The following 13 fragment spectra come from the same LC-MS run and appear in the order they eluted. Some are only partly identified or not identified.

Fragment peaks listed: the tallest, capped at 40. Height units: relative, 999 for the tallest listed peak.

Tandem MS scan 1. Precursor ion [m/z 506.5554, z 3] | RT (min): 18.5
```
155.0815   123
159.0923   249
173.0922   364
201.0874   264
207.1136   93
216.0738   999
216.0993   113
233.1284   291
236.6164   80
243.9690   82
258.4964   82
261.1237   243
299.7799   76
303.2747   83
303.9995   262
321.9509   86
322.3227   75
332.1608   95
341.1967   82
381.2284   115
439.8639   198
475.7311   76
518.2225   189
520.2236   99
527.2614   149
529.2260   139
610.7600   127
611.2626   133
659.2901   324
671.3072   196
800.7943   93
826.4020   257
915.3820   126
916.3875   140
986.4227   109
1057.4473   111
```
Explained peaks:
173.09  a2
201.09  b2
332.16  int. PYA
341.20  y3
439.86  y13(3+)
518.22  int. PYAAD
520.22  y11-H2O(2+)
527.26  y5
529.23  y11(2+)
610.76  y12(2+)
611.26  y12(2+) M+1
659.29  y13(2+)
671.31  y7
915.38  y9
916.39  y9 M+1
986.42  y10
1057.45  y11
Candidates, best first: {"AEPYAADEGSGEGHK": "confident"}
Monoisotopic mass: 1516.6430 Da; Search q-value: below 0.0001

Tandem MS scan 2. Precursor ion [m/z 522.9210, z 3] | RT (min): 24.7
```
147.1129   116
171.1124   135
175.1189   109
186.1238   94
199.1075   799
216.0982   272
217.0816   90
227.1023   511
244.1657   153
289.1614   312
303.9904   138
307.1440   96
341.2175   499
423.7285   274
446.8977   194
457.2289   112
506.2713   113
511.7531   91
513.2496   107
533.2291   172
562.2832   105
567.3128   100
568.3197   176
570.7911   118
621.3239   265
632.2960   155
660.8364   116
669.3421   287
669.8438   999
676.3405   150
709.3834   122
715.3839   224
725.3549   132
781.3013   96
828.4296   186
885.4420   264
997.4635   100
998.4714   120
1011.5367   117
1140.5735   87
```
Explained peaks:
175.12  y1
216.10  b2
289.16  y2
511.75  y9(2+)
533.23  y4
562.28  y10(2+)
632.30  y5
676.34  y12(2+)
828.43  y7
885.44  y8
Candidates, best first: {"TNVETHGPVVEDNR": "confident"}
Monoisotopic mass: 1565.7434 Da; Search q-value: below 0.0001; Protein's organism: Bos taurus

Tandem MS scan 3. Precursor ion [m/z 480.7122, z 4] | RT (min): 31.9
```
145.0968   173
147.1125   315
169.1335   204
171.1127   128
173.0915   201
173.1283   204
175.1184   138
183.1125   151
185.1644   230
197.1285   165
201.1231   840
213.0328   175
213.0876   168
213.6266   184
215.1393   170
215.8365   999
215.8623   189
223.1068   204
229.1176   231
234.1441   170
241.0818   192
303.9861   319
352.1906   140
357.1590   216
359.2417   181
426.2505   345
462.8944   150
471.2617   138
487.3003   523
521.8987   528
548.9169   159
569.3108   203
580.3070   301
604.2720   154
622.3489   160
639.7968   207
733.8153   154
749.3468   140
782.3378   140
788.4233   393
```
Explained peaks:
175.12  y1
213.63  y4(2+)
357.16  b3
426.25  y4
521.90  y13(3+)
733.82  y12(2+)
782.34  y13(2+)
Candidates, best first: {"C[Carbamidomethyl]PVPDESFHC[Carbamidomethyl]QHPPGR": "fairly confident"}
Monoisotopic mass: 1918.8203 Da; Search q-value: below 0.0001; Protein's organism: Bos taurus

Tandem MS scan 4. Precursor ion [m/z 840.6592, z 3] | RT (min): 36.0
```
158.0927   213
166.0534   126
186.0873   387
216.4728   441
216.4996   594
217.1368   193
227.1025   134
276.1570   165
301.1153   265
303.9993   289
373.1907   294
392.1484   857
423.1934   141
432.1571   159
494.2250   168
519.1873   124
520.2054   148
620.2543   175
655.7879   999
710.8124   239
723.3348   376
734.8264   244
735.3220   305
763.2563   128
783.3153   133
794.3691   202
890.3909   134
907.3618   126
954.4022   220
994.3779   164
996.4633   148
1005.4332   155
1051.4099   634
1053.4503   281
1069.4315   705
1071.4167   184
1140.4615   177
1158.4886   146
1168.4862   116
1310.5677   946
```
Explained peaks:
158.09  a2
186.09  b2
276.16  y2
301.12  b3
423.19  y3
432.16  b4
494.23  y4
519.19  b5
723.33  y6
763.26  b7
794.37  y7
954.40  y8
1005.43  y9-CH4SO
1051.41  y9-H2O
1069.43  y9
1168.49  y10
Candidates, best first: {"NADMSEDM[Oxidation]QQDAVDC[Carbamidomethyl]ATQAM[Oxidation]EK": "confident"}
Monoisotopic mass: 2518.9557 Da; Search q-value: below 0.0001; Protein's organism: Bos taurus

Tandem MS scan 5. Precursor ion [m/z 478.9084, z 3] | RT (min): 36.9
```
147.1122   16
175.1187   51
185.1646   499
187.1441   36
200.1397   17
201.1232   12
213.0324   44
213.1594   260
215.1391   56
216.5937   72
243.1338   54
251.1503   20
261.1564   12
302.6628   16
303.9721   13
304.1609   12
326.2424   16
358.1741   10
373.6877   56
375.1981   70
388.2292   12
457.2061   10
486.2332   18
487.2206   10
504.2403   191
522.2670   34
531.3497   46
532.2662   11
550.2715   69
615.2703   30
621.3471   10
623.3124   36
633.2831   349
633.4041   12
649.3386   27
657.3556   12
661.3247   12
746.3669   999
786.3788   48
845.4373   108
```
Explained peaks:
147.11  y1
251.15  b2
261.16  y2
358.17  y3-NH3
375.20  y3
522.27  y4
532.27  b6-H2O
550.27  b6
621.35  a7
623.31  y5
649.34  b7
661.32  y12(2+)
786.38  y6
Candidates, best first: {"LHAGNGVYTFNNK": "fairly confident"}
Monoisotopic mass: 1433.7052 Da; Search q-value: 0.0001; Protein's organism: Bos taurus

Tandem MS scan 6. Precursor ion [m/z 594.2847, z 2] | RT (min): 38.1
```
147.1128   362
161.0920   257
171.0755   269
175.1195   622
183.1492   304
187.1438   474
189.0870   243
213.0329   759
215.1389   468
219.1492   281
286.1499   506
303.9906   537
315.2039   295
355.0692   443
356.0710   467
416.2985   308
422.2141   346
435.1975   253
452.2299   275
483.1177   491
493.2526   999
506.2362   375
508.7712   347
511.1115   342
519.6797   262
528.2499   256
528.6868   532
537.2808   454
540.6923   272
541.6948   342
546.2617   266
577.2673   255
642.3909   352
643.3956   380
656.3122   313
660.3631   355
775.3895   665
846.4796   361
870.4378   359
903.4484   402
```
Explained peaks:
147.11  y1
161.09  a2
171.08  b2-H2O
189.09  b2
528.25  y4
656.31  y5
870.44  y7
Candidates, best first: {"STETLQSFM[Oxidation]K": "fairly confident"}
Monoisotopic mass: 1186.5540 Da; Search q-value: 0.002; Protein's organism: Bos taurus

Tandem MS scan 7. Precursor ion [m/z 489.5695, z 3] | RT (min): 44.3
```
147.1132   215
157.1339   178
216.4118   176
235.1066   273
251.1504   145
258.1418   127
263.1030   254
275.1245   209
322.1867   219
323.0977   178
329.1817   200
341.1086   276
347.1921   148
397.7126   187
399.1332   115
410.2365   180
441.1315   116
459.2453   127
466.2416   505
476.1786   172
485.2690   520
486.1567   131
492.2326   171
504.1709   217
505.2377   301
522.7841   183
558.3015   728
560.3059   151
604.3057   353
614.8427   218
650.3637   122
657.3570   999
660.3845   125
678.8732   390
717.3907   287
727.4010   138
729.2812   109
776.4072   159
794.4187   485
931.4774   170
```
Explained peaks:
147.11  y1
258.14  y3-NH3
492.23  y9(2+)
Candidates, best first: {"EGSPIPHDPDFGAK": "tentative"}

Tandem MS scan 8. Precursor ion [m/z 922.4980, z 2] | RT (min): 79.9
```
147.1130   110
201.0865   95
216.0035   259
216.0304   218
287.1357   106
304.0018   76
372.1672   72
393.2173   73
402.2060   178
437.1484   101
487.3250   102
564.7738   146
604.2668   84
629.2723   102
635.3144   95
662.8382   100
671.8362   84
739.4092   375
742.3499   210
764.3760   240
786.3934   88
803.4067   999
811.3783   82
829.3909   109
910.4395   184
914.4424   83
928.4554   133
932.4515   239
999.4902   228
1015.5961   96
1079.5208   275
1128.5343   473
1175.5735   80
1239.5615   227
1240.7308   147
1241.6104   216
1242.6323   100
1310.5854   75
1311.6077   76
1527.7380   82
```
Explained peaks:
147.11  y1
487.33  y5
604.27  b5
1240.73  y13
Candidates, best first: {"LVEM[Oxidation]DPQSGTGLIGLGIK": "tentative"}
Likely also present: AYHEQLSVAEITNAC[Carbamidomethyl]FEPANQM[Oxidation]VK, charge 3, m/z 922.77; its peaks: b3 372.17, y3 393.22, b5 629.27, b6 742.35, y7 803.41, b7 829.39, b8 928.46, y8 932.45, b9 999.49, y9 1079.52, b10 1128.53, y10 1239.56, y11 1310.59

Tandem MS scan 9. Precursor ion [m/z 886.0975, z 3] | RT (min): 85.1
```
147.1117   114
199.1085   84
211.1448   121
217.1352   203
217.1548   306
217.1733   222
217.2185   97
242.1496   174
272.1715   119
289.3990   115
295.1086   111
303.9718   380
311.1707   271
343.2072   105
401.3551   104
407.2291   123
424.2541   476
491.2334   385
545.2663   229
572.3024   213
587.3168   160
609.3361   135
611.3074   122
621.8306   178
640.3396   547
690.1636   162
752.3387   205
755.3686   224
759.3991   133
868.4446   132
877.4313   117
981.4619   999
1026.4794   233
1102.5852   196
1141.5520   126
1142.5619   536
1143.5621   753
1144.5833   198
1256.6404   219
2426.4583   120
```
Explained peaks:
242.15  b3
272.17  y2
343.21  y3
491.23  y9(2+)
587.32  b6-H2O
640.34  y6
755.37  y7
981.46  y9
1026.48  y21(2+)
Candidates, best first: {"GAIYSIPIIEDGGGGSSTPEDPAEAPR": "fairly confident"}
Monoisotopic mass: 2655.2664 Da; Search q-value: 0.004; Protein's organism: Bos taurus

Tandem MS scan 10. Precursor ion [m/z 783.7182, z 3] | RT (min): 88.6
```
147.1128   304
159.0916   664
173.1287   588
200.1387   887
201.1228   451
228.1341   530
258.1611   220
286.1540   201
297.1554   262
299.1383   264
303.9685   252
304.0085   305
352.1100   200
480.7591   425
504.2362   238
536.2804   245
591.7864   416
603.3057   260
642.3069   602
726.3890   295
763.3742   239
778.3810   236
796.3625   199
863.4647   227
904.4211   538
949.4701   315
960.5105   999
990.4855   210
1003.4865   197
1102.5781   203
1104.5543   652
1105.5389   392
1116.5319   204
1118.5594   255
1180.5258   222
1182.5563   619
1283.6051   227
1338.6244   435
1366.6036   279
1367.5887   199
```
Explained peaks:
480.76  y8(2+)
536.28  y4
726.39  b7
863.46  y7
960.51  y8
1104.55  y10
1116.53  b11
Candidates, best first: {"IGHGTFLSSSEEGSPDLVDFVR": "fairly confident"}
Monoisotopic mass: 2348.1285 Da; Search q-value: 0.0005
Likely also present: NISFTVWDVGGQDK, charge 2, m/z 783.39; its peaks: y1 147.11, b2 228.13, y5 504.24, y6 603.31, y9 1003.49, y12 1338.62

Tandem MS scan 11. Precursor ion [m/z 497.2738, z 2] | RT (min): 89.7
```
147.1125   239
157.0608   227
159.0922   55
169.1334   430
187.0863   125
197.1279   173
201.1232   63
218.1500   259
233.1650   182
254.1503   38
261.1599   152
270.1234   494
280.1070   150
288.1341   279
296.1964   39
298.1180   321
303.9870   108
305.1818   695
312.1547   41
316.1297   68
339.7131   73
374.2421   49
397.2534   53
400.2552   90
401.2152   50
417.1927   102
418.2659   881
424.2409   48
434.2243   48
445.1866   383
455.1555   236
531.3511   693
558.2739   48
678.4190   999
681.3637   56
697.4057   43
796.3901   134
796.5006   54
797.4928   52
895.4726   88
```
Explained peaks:
147.11  y1
159.09  W immonium
201.12  y2-NH3
218.15  y2
233.17  int. FL-CO
261.16  int. FL
288.13  a2
298.12  b2-H2O
305.18  y3
316.13  b2
339.71  y6(2+)
374.24  int. FLL
400.26  y4-H2O
418.27  y4
424.24  y7-NH3(2+)
445.19  b3-H2O
531.35  y5
558.27  b4-H2O
678.42  y6
Candidates, best first: {"EWFLLSAK": "confident"}
Monoisotopic mass: 992.5331 Da; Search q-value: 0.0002; Protein's organism: Bos taurus

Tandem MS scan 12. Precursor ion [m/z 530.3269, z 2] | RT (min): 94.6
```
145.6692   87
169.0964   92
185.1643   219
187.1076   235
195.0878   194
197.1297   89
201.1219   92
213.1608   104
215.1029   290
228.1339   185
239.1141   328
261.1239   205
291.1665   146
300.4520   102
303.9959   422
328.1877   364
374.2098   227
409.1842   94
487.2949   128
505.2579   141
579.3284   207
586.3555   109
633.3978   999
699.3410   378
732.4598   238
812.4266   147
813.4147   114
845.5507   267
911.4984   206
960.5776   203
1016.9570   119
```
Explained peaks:
187.11  a2
215.10  b2
328.19  b3
374.21  int. PYL
487.29  int. PYLL
633.40  y5
732.46  y6
845.55  y7
960.58  y8
Candidates, best first: {"VDLVPYLLK": "confident"}
Monoisotopic mass: 1058.6376 Da; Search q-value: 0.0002; Protein's organism: Bos taurus

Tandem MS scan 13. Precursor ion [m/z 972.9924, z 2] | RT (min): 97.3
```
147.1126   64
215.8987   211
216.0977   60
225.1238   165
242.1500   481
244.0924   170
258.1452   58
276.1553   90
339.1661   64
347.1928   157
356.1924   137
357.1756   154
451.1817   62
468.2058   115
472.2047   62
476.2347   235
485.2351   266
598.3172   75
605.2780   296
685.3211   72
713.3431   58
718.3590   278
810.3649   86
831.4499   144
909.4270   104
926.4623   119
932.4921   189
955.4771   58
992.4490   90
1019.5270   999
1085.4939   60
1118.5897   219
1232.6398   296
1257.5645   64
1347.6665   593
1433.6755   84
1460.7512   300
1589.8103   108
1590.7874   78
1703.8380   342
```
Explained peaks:
147.11  y1
216.10  int. NE-CO
225.12  b2-NH3
242.15  b2
244.09  int. NE
258.15  y2-H2O
276.16  y2
339.17  b3-NH3
347.19  y3
356.19  b3
357.18  int. NEL
468.21  b4-NH3
472.20  int. NELD
476.23  y4
485.24  b4
598.32  b5
605.28  y5
713.34  b6
718.36  y6
810.36  b7-NH3
831.45  y7
909.43  b8-NH3
926.46  b8
932.49  y8
1019.53  y9
1118.59  y10
1232.64  y11
1347.67  y12
1460.75  y13
1703.84  y15
Candidates, best first: {"LQNELDNVSTLLEEAEK": "confident"}
Monoisotopic mass: 1943.9688 Da; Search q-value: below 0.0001; Protein's organism: Bos taurus

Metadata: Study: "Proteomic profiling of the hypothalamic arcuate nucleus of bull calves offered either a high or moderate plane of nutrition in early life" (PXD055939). organism=Bos taurus. The study asks how a high versus moderate plane of nutrition from 2 to 12 weeks of age affects the proteome of the hypothalamic arcuate nucleus in dairy bull calves, in the context of earlier reproductive development. Arcuate nucleus tissue was collected at 12 weeks of age from calves in both diet groups and analysed by label-free proteomics, alongside miRNA and mRNA sequencing. Tissue homogenised with beads, protein extracted and digested with the PreOmics iST kit; peptides in 3% acetonitrile/0.1% formic acid analysed by label-free nanoLC-MS/MS on an M-Class UPLC coupled to a Q Exactive HF-X; MaxQuant/Andromeda search. Sample conditions: material: hypothalamic arcuate nucleus. Digested with trypsin. The spectra were recorded with HCD fragmentation.